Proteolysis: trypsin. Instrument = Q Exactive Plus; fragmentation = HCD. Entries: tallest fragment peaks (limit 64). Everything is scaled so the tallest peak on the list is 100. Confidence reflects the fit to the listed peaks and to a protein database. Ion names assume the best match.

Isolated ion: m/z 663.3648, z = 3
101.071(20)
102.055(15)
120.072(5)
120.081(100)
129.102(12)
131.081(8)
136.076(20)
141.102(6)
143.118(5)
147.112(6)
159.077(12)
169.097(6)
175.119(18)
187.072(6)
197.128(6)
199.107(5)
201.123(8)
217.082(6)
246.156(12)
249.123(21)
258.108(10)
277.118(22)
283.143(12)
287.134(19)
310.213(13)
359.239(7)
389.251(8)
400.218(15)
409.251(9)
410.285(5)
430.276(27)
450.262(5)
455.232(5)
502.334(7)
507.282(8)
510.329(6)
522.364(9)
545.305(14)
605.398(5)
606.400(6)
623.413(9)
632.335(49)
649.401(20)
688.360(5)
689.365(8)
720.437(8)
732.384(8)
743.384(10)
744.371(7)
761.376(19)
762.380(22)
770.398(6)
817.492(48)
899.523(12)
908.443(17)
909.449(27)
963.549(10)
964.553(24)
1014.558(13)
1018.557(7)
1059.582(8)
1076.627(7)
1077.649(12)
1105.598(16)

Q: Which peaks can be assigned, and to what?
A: 175.119 [y1+], 389.251 [y3+], 502.334 [y4+], 649.401 [y5+], 720.437 [y6+], 817.492 [y7+], 409.251 [y7++], 1018.557 [y9+], 1105.598 [y10+], 159.077 [b2+], 287.134 [b3+], 400.218 [b4+], 770.398 [b8+], 131.081 [a2+], 258.108 [int. GEA], 101.071 [immonium Q], 102.055 [immonium E], 120.081 [immonium F]

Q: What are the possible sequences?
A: SAQLIGEAISSNPAFITLR
P(correct): 99%

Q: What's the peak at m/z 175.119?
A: mz=175.119; ion=y1+; description=the last residue (R), charge 1+

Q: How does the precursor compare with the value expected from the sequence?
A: The theoretical value, m/z 663.3652, yields a relative error of -0.6 ppm.

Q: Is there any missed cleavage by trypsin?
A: Count: 0.